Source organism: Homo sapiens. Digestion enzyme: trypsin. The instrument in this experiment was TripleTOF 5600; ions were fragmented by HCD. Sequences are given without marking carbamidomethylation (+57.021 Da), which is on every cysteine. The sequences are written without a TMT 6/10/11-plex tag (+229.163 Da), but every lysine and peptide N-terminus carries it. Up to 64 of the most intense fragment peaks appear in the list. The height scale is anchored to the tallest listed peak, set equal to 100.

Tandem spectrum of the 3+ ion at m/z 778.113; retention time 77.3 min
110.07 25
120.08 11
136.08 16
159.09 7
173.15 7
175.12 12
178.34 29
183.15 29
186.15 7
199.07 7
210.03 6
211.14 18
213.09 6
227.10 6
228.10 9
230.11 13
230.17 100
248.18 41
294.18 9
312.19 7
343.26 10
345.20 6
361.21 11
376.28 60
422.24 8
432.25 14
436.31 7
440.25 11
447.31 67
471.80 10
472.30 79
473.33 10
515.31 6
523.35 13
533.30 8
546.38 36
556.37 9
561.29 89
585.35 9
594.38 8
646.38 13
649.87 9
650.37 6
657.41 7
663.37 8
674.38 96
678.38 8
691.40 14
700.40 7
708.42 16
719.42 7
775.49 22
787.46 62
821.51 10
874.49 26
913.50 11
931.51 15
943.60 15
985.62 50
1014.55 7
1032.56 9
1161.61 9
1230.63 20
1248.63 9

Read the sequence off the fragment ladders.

At charge 3+, a precursor m/z of 778.113 gives a neutral mass of 2331.317 Da.

y series, C-terminal residue first, counted from water plus a proton (19.018):
y1 376.28: +357.26 = K(+229.16)
y2 447.31: +71.03 = A
y3 546.38: +99.07 = V
y5 775.49: +229.11 = a gap that could be Q + T
y7 985.62: +210.13 = a gap that could be L/I + P
MH+ exceeds the last y ion by 1346.70, corresponding to residues not identified by this step

The b series is read from the N-terminus and starts from a proton (1.007):
b1 361.21: +360.20 = M with the terminal +229.16
b2 432.25: +71.04 = A
b3 561.29: +129.04 = E
b4 674.38: +113.09 = L/I
b5 787.46: +113.08 = L/I
b6 874.49: +87.03 = S
b7 931.51: +57.02 = G
b8 1032.56: +101.05 = T
b9 1161.61: +129.05 = E
b10 1248.63: +87.02 = S

The complement of y 985.62 lies 99.08 from b 1248.63: V

Together the steps give MAELLSGTESV(210.13 Da)(229.11 Da)VAK, with each open stretch written as its mass. Leu and Ile weigh the same, so both are written L.

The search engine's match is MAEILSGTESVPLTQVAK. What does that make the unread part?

PL weighs 210.137, for the gap of 210.13.
TQ weighs 229.106, for the gap of 229.11.
Its calculated mass is 2331.313 Da, and the precursor gives 2331.317.

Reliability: 99%
Assignments: [(183.15, "int(PL-CO)"), (211.14, "int(PL)"), (230.11, "int(TQ)"), (230.17, "whole tag"), (294.18, "int(PLT-H2O)"), (312.19, "int(PLT)"), (361.21, "b1"), (376.28, "y1"), (432.25, "b2"), (440.25, "int(PLTQ)"), (447.31, "y2"), (533.30, "a3"), (546.38, "y3"), (561.29, "b3"), (646.38, "a4"), (657.41, "y4-NH3"), (674.38, "b4"), (775.49, "y5"), (787.46, "b5"), (874.49, "b6"), (913.50, "b7-H2O"), (931.51, "b7"), (985.62, "y7"), (1014.55, "b8-H2O"), (1032.56, "b8"), (1161.61, "b9"), (1230.63, "b10-H2O"), (1248.63, "b10")]